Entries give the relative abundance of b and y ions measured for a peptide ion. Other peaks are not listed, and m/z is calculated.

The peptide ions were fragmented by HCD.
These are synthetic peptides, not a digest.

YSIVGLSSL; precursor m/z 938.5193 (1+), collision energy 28
219.1339: 27 (y2) / 251.1026: 31 (b2) / 306.1660: 51 (y3) / 364.1867: 85 (b3) / 419.2500: 12 (y4) / 463.2551: 43 (b4) / 476.2715: 49 (y5) / 520.2766: 58 (b5) /
575.3399: 100 (y6) / 633.3607: 49 (b6) / 688.4240: 22 (y7) / 720.3926: 28 (b7) / 807.4247: 12 (b8)

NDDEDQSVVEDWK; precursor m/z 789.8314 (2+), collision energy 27
147.1128: 17 (y1) / 230.0771: 70 (b2) / 333.1921: 49 (y2) / 345.1041: 32 (b3) / 448.2191: 38 (y3) / 474.1467: 27 (b4) / 577.2617: 78 (y4) / 589.1736: 23 (b5) /
675.2964: 4 (y11++) / 676.3301: 100 (y5) / 717.2322: 13 (b6) / 775.3985: 40 (y6) / 804.2642: 10 (b7) / 862.4305: 81 (y7) / 903.3326: 11 (b8) / 990.4891: 32 (y8) /
1002.4011: 8 (b9) / 1105.5160: 62 (y9) / 1131.4436: 2 (b10) / 1234.5586: 33 (y10) / 1246.4706: 5 (b11) / 1349.5856: 37 (y11) / 1464.6125: 1 (y12)

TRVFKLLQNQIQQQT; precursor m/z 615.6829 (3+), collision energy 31
120.0655: 60 (y1) / 248.1241: 24 (y2) / 357.2245: 9 (b3) / 376.1827: 7 (y3) / 550.8324: 16 (b9++) / 614.8617: 93 (b10++) / 632.3879: 10 (b5) / 671.4037: 100 (b11++) /
735.4330: 78 (b12++) / 745.4719: 16 (b6) / 799.4623: 39 (b13++) / 858.5560: 17 (b7) / 863.4916: 9 (b14++) / 986.6146: 13 (b8) / 1228.7161: 5 (b10)

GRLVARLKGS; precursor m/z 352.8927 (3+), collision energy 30
106.0499: 49 (y1) / 163.0713: 19 (y2) / 214.1299: 21 (b2) / 249.1634: 2 (b5++) / 291.1663: 7 (y3) / 316.1979: 3 (y6++) / 327.2139: 100 (b3) / 365.7321: 6 (y7++) /
383.7560: 15 (b7++) / 404.2504: 4 (y4) / 422.2742: 8 (y8++) / 426.2823: 18 (b4) / 447.8034: 73 (b8++) / 476.3141: 32 (b9++) / 497.3195: 8 (b5) / 631.3886: 11 (y6) /
730.4570: 3 (y7) / 766.5046: 2 (b7)

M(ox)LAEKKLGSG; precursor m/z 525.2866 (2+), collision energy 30
163.0713: 19 (y2) / 220.0928: 8 (y3) / 261.1267: 64 (b2) / 332.1638: 26 (b3) / 333.1768: 10 (y4) / 395.2269: 32 (y8++) / 444.2546: 15 (b8++) / 451.7689: 17 (y9++) /
461.2065: 7 (b4) / 461.2718: 31 (y5) / 487.7706: 20 (b9++) / 589.3668: 31 (y6) / 717.3964: 7 (b6) / 718.4094: 51 (y7) / 789.4465: 100 (y8) / 830.4804: 14 (b7) /
902.5306: 9 (y9)

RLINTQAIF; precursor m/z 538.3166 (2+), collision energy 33
166.0863: 19 (y1) / 270.1924: 1 (b2) / 279.1703: 8 (y2) / 299.6872: 12 (b5++) / 363.7165: 10 (b6++) / 383.2765: 6 (b3) / 399.2350: 13 (b7++) / 497.3195: 13 (b4) /
598.3671: 9 (b5) / 726.4257: 32 (b6) / 797.4628: 100 (b7) / 910.5469: 17 (b8)

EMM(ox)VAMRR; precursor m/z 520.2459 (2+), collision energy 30
175.1190: 100 (y1) / 261.0904: 33 (b2) / 267.1525: 4 (y4++) / 316.6867: 16 (y5++) / 331.2201: 7 (y2) / 390.2044: 31 (y6++) / 408.1258: 20 (b3) / 455.7246: 71 (y7++) /
462.2606: 14 (y3) / 533.2977: 30 (y4) / 632.3661: 21 (y5) / 779.4015: 15 (y6) / 865.3729: 19 (b7) / 910.4420: 4 (y7)

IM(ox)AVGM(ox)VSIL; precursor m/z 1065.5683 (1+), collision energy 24
261.1267: 2 (b2) / 332.1638: 5 (b3) / 431.2323: 16 (b4) / 488.2537: 3 (b5) / 578.3218: 4 (y5) / 635.2891: 28 (b6) / 734.3575: 100 (b7) / 805.4488: 23 (y8) /
821.3896: 40 (b8) / 934.4736: 96 (b9) / 952.4842: 4 (y9)

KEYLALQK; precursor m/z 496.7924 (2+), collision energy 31
147.1128: 55 (y1) / 258.1448: 50 (b2) / 275.1714: 58 (y2) / 388.2554: 50 (y3) / 421.2082: 32 (b3) / 459.2926: 58 (y4) / 572.3766: 37 (y5) / 605.3293: 47 (b5) /
735.4399: 92 (y6) / 864.4825: 100 (y7)

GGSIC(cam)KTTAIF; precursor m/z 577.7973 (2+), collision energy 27
166.0863: 47 (y1) / 202.0822: 3 (b3) / 279.1703: 20 (y2) / 315.1663: 3 (b4) / 438.7158: 12 (b9++) / 475.1969: 3 (b5) / 477.2599: 4 (y8++) / 549.2866: 1 (y10++) /
603.2919: 3 (b6) / 680.3978: 5 (y6) / 704.3396: 3 (b7) / 805.3873: 7 (b8) / 840.4284: 19 (y7) / 876.4244: 100 (b9) / 989.5084: 36 (b10)

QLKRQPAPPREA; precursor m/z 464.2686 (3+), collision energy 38
263.6766: 3 (b4++) / 285.1557: 7 (y5++) / 375.1987: 6 (y3) / 472.2514: 30 (y4) / 511.2805: 3 (y9++) / 526.3460: 3 (b4) / 569.3042: 100 (y5) / 575.3280: 30 (y10++) /
631.8701: 11 (y11++) / 640.3413: 8 (y6) / 737.3940: 14 (y7) / 865.4526: 2 (y8)